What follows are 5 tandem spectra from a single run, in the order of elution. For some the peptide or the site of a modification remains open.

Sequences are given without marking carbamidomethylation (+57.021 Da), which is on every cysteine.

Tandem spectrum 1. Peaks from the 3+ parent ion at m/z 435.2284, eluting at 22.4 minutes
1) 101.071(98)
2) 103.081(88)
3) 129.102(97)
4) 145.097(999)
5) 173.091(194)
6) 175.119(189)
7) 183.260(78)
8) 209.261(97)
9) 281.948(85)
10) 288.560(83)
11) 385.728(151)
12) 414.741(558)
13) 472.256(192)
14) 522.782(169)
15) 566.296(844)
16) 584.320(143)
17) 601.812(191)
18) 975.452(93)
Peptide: TASTN(+0.98)NIAQARR 95%
Chemical formula: C51H90N20O20
Monoisotopic mass: 1302.6640 Da
Fragment annotation: {"101.071": "imm(Q)", "145.097": "a(2)", "173.091": "b(2)", "175.119": "y(1)", "414.741": "y(7)^2", "472.256": "y(8)^2", "522.782": "y(9)^2", "566.296": "y(10)^2", "584.320": "y(5)-NH3", "601.812": "y(11)^2"}

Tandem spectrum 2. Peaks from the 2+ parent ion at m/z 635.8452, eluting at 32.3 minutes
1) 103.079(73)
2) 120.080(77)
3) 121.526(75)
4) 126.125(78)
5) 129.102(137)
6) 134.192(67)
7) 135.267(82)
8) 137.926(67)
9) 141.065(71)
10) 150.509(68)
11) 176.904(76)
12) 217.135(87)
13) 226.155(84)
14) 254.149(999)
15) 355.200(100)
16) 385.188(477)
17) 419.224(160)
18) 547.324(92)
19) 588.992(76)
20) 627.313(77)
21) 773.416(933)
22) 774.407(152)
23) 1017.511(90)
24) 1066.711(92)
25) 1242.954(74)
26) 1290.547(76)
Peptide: (+26.02)-GGIMLPEKSQGK 85%; else anything else 15%
Monoisotopic mass: 1269.6751 Da
Fragment annotation: {"129.102": "y(1)-H2O", "141.065": "b(2)", "226.155": "a(3)", "254.149": "b(3)", "385.188": "b(4)", "419.224": "y(4)", "547.324": "y(5)", "773.416": "y(7)"}

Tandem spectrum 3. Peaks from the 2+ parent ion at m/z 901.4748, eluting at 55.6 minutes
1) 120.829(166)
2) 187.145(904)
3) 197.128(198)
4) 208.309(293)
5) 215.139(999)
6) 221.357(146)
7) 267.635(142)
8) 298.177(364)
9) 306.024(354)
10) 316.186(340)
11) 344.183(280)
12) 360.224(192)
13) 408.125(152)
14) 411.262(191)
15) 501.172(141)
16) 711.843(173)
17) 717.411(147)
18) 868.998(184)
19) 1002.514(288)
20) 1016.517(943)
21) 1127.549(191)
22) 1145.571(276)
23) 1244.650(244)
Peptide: TITLEVEPSDTIE(+14.02)NVK 35%; else anything else 65%
Fragment annotation: {"187.145": "a(2)", "197.128": "b(2)-H2O", "215.139": "b(2)", "298.177": "b(3)-H2O", "316.186": "b(3)", "344.183": "TLE internal", "360.224": "y(3)", "411.262": "b(4)-H2O", "717.411": "y(6)", "1016.517": "y(9)", "1127.549": "y(10)-H2O", "1145.571": "y(10)", "1244.650": "y(11)"}

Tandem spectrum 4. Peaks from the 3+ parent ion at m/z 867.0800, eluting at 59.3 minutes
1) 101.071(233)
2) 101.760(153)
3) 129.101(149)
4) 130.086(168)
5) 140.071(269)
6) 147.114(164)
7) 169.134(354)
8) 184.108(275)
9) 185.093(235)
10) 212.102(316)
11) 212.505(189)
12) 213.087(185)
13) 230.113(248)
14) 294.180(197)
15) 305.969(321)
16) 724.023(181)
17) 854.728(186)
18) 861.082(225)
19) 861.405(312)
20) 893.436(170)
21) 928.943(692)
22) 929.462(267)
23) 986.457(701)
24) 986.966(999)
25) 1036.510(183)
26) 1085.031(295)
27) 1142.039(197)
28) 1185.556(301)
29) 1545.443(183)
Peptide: QTSGGPVDASSEYQQ(+0.98)ELERELFK 40%; else QTSGGPVDASSEYQ(+0.98)QELERELFK 35%; else anything else 25%
Fragment annotation, taking the likeliest candidate: {"101.071": "a(1)", "129.101": "y(1)-H2O", "130.086": "y(1)-NH3", "147.114": "y(1)", "212.102": "b(2)-H2O", "213.087": "b(2)-NH3", "230.113": "b(2)", "294.180": "y(2)", "861.082": "parent-H2O^3", "861.405": "parent-NH3^3", "929.462": "y(15)^2", "986.966": "y(16)^2", "1036.510": "y(17)^2", "1085.031": "y(18)^2", "1142.039": "y(20)^2", "1185.556": "y(21)^2"}

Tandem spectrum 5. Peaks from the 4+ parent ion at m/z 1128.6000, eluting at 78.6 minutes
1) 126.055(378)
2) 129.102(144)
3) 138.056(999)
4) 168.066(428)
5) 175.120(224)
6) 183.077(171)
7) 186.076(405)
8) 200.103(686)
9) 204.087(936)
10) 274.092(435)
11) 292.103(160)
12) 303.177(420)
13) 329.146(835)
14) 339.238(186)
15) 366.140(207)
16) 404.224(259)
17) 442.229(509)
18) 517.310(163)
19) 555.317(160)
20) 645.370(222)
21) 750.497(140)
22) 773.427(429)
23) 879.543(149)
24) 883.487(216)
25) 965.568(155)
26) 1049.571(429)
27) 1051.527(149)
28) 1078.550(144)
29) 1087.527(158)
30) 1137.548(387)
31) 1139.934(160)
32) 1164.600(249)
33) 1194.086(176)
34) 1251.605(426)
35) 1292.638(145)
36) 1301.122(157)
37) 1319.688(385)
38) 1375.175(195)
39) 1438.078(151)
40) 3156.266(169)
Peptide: AQEILSQLPIKQGLLEFVDITATNHTNEIQDYLQQLTGAR as its M+2 isotope 90%
Chemical formula: C199H322N54O65
Monoisotopic mass: 4508.3551 Da
Fragment annotation: {"175.120": "y(1)", "183.077": "b(2)-NH3", "200.103": "b(2)", "303.177": "y(3)", "329.146": "b(3)", "339.238": "PIK internal", "404.224": "y(4)", "442.229": "b(4)", "517.310": "y(5)", "555.317": "b(5)", "645.370": "y(6)", "773.427": "y(7)", "883.487": "b(8)", "1049.571": "y(9)", "1051.527": "y(18)^2", "1137.548": "y(20)^2", "1164.600": "y(10)", "1194.086": "y(21)^2", "1251.605": "y(22)^2", "1292.638": "y(11)"}

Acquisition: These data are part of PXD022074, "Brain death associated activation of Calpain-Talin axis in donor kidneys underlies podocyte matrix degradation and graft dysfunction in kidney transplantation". organism=Homo sapiens. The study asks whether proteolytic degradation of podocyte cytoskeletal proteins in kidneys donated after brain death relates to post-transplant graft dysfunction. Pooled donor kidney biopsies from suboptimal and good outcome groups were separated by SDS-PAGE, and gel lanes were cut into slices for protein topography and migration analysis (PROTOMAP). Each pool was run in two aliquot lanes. Experimental condition: run type: fraction series; material: kidney cortex biopsy, pooled; fraction: gel slice 24. Proteolysis: trypsin. Spectrometer: Q Exactive HF.